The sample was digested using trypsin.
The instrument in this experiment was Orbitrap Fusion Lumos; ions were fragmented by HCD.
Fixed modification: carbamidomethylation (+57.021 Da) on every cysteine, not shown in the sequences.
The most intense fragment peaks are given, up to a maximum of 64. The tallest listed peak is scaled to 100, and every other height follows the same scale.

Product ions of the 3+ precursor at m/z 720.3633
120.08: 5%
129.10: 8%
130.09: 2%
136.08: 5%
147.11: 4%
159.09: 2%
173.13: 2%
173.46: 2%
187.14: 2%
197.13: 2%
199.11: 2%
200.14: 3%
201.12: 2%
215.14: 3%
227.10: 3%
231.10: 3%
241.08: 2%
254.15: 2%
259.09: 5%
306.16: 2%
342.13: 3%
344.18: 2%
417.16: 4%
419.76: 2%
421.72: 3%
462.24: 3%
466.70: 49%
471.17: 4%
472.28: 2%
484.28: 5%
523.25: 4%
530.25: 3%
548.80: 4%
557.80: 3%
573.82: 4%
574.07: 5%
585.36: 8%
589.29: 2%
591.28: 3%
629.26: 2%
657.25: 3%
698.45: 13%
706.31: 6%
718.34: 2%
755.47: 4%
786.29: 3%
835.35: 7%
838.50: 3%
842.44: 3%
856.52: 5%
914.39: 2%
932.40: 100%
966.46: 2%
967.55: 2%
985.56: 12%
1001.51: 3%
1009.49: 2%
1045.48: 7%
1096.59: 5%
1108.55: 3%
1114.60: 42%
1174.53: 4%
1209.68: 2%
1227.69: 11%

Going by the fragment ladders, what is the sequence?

The precursor ion (m/z 720.3633, charge 3+) has a neutral mass of 2158.068 Da.

From the C-terminus, the y series, with water plus one proton (19.018) as its origin:
y1 147.11: +128.09 = K
y3 462.24: +315.13 = a gap that may be E + W (this step gives no order)
y4 591.28: +129.04 = E
y5 706.31: +115.03 = D
y6 835.35: +129.04 = E
y7 932.40: +97.05 = P
y8 1045.48: +113.08 = L/I
y9 1174.53: +129.05 = E
From the last y ion up to MH+: 984.55 = a gap of unknown composition

b series, N-terminal end first, starting from the mass of a proton (1.007):
b? 472.28: +471.27 = a gap of unknown composition
b? 585.36: +113.08 = L/I
b? 698.45: +113.09 = L/I
b? 755.47: +57.02 = G
b? 856.52: +101.05 = T
b? 985.56: +129.04 = E
b? 1114.60: +129.04 = E
b? 1227.69: +113.09 = L/I

From these steps alone: [gap 471.27]LLGTEELPEDE[gap 315.13]K. L stands for leucine or isoleucine, which have the same mass.

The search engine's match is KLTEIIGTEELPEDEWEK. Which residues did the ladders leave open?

The gap of 471.27 is KLTE, calculated 471.269.
The gap of 315.13 is WE, calculated 315.122.
Its calculated mass is 2158.068 Da, and the precursor gives 2158.068.

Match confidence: very strong, 99%
Fragment ions:
129.10 → y1-H2O
130.09 → y1-NH3
147.11 → y1
159.09 → immonium W
187.14 → int. LT-CO
197.13 → int. LT-H2O
199.11 → int. PE-CO
215.14 → int. LT
227.10 → int. PE
231.10 → int. TE
241.08 → int. EE-H2O
259.09 → int. EE
342.13 → int. PED
344.18 → int. LTE
417.16 → int. GTEE
419.76 → b8-H2O++
462.24 → y3
466.70 → y7++
471.17 → int. PEDE
472.28 → b4
484.28 → b9-H2O++
523.25 → y8++
548.80 → b10-H2O++
557.80 → b10++
585.36 → b5
591.28 → y4
657.25 → int. PEDEW
698.45 → b6
706.31 → y5
755.47 → b7
786.29 → int. PEDEWE
835.35 → y6
838.50 → b8-H2O
856.52 → b8
914.39 → y7-H2O
932.40 → y7
967.55 → b9-H2O
985.56 → b9
1045.48 → y8
1096.59 → b10-H2O
1114.60 → b10
1174.53 → y9
1209.68 → b11-H2O
1227.69 → b11